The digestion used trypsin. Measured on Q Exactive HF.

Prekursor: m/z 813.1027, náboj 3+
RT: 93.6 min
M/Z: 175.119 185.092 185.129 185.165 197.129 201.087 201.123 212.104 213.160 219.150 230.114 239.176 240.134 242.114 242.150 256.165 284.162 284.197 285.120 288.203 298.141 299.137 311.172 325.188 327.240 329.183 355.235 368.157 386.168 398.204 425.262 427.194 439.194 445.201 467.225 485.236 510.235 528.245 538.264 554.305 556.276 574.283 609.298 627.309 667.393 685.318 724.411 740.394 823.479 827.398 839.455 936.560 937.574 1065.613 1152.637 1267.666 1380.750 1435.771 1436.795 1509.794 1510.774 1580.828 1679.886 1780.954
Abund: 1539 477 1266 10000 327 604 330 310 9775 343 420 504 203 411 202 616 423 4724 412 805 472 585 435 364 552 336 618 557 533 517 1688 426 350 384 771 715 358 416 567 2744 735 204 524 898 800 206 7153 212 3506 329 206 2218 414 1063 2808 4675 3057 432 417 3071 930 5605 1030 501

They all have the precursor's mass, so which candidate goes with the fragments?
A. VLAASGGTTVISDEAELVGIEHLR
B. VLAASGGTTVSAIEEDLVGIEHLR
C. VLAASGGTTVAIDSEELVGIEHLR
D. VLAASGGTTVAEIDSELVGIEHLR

Answer: D (VLAASGGTTVAEIDSELVGIEHLR). Tally of matched b and y ions: 15 for A, 14 for B, 16 for C and 19 for D.

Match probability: 99%
Peak identities:
175.119: y1
185.129: internal LA
185.165: a2
201.087: internal AE
201.123: internal TV
212.104: internal AAS-H2O
213.160: b2
230.114: internal AAS
256.165: internal LAA
284.197: b3
288.203: y2
327.240: a4
355.235: b4
425.262: y3
554.305: y4
667.393: y5
724.411: y6
740.394: b9-H2O
823.479: y7
936.560: y8
1065.613: y9
1152.637: y10
1267.666: y11
1380.750: y12
1509.794: y13
1580.828: y14
1679.886: y15
1780.954: y16